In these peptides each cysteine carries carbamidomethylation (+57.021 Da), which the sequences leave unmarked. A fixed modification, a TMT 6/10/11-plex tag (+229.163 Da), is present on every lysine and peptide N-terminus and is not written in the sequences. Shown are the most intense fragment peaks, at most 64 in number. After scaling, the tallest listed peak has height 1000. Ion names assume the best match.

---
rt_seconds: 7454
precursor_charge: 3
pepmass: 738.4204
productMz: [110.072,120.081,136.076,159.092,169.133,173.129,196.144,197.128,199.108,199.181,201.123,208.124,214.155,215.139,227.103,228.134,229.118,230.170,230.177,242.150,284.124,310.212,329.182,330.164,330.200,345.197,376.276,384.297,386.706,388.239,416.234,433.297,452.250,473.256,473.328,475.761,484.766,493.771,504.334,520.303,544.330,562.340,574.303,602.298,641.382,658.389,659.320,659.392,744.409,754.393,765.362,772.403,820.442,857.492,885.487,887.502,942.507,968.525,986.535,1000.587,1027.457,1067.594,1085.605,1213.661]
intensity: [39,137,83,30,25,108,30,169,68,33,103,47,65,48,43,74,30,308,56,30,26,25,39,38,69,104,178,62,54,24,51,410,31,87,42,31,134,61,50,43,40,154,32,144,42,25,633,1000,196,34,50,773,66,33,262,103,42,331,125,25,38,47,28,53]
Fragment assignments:
* 376.276 = y1 +K
* 433.297 = y2 +G
* 562.340 = y3 +E
* 659.392 = y4 +P
* 330.200 = y4(2+)
* 887.502 = y6 +LD
* 1000.587 = y7 +I
* 345.197 = b1 +D
* 416.234 = b2 +A
* 473.256 = b3 +G
* 602.298 = b4 +E
* 659.320 = b5 +G
* 772.403 = b6 +L
* 885.487 = b7 +L
* 986.535 = b8 +T
* 1085.605 = b9 +V
* 1213.661 = b10 +Q
* 544.330 = y3-H2O
* 641.382 = y4-H2O
* 754.393 = b6-H2O
* 968.525 = b8-H2O
* 1067.594 = b9-H2O
* 388.239 = a2
* 574.303 = a4
* 744.409 = a6
* 857.492 = a7
* 173.129 = internal TV-CO
* 197.128 = internal LT-H2O
* 199.108 = internal PE-CO
* 201.123 = internal TV
* 214.155 = internal QI-CO
* 215.139 = internal LT
* 227.103 = internal PE
* 228.134 = internal VQ
* 229.118 = internal LD
* 242.150 = internal QI
* 284.124 = internal PEG
* 329.182 = internal TVQ
* 230.170 = tag ion
Shortlist:
* DAGEGLLTVQILDPEGK (99%)
Modifications: only the fixed ones | Molecular formula: C92[13C]8H167N21[15N]2O32 | Cleavages seen: 15 of 16 | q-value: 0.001

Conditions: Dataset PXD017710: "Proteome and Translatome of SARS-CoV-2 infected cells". Sample origin: Homo sapiens. Recorded for this sample: run type: fraction series; material: cells; fraction: 3. The proteins underwent trypsin digestion. The mass spectrometer used was Q Exactive HF, with HCD as the fragmentation method.